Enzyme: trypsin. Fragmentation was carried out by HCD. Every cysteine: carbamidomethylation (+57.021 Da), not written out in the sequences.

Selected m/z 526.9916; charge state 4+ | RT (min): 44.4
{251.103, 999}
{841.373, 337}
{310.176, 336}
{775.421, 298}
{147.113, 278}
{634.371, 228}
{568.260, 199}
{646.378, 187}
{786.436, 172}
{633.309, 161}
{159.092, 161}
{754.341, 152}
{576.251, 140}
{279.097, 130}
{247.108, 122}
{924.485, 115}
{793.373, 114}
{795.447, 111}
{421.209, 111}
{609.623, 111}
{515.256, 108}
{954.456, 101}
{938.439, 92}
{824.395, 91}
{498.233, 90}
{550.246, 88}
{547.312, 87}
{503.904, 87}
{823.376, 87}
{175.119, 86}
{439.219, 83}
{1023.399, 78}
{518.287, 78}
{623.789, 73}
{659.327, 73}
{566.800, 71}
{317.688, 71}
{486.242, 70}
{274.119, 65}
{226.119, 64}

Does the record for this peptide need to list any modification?
Nope.

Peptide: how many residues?
A total of 16 residues.

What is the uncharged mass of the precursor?
Take the m/z, subtract 1.00728, multiply what remains by 4, and you get 2103.937 Da.

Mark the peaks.
* 147.113 = y(1)+
* 310.176 = y(2)+
* 439.219 = y(3)+
* 568.260 = y(4)+
* 754.341 = y(5)+
* 841.373 = y(6)+
* 954.456 = y(7)+
* 609.623 = y(14)+++
* 498.233 = y(15)++++
* 279.097 = b(2)+
* 1023.399 = b(8)+
* 576.251 = b(9)++
* 421.209 = y(3)-H2O+
* 550.246 = y(4)-H2O+
* 623.789 = b(10)-H2O++
* 251.103 = a(2)+
* 274.119 = internal SW
* 515.256 = internal DRDK
* 159.092 = Imm-W

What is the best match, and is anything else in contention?
DYDRDKDDKISWEEYK - very high